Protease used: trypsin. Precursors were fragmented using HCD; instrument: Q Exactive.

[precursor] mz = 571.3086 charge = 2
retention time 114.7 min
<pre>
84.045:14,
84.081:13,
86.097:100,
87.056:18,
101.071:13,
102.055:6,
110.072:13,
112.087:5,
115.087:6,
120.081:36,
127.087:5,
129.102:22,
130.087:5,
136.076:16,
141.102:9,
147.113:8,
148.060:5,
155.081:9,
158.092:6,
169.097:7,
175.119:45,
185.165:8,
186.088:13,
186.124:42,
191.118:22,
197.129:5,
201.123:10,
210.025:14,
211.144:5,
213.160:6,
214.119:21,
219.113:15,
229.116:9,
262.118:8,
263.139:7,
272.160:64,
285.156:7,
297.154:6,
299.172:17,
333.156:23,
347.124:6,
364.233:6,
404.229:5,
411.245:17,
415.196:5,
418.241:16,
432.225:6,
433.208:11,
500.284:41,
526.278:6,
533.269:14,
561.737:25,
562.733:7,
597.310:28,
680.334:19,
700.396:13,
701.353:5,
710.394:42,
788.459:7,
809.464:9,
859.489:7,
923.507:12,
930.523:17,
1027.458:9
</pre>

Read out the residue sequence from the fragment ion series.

Charge 2+ and m/z 571.3086 put the neutral mass of the precursor at 1140.603 Da.

The y ions, taken from the C-terminus, build up from water plus a proton (19.018):
y1 175.119: +156.101 = R
y3 411.245: +236.126 = a gap (could be H + V, in either order)
y4 526.278: +115.033 = D
y5 597.310: +71.032 = A
y6 710.394: +113.084 = L/I
y7 809.464: +99.070 = V
y8 923.507: +114.043 = N
MH+ - last y ion: 218.10 = a gap (could be A + F, in either order)

From a start of one proton (1.007), the b ions read from the N-terminal end:
b2 219.113: +218.106 = a gap (could be A + F, in either order)
b3 333.156: +114.043 = N
b4 432.225: +99.069 = V

Partial sequence: [218.106 Da]NVLAD[236.126 Da]R. Any L could be I.

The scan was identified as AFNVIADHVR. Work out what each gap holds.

- AF: calculated 218.106, observed 218.106
- HV: calculated 236.127, observed 236.126
Peptide mass: 1140.604 Da (calculated).

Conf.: firm
Annotation: 86.097 = imm(L/I), 87.056 = imm(N), 110.072 = imm(H), 112.087 = imm(R-17), 120.081 = imm(F), 158.092 = y(1)-17, 175.119 = y(1), 191.118 = a(2), 219.113 = b(2), 333.156 = b(3), 404.229 = a(4), 411.245 = y(3), 415.196 = b(4)-17, 432.225 = b(4), 526.278 = y(4), 597.310 = y(5), 710.394 = y(6), 809.464 = y(7), 923.507 = y(8)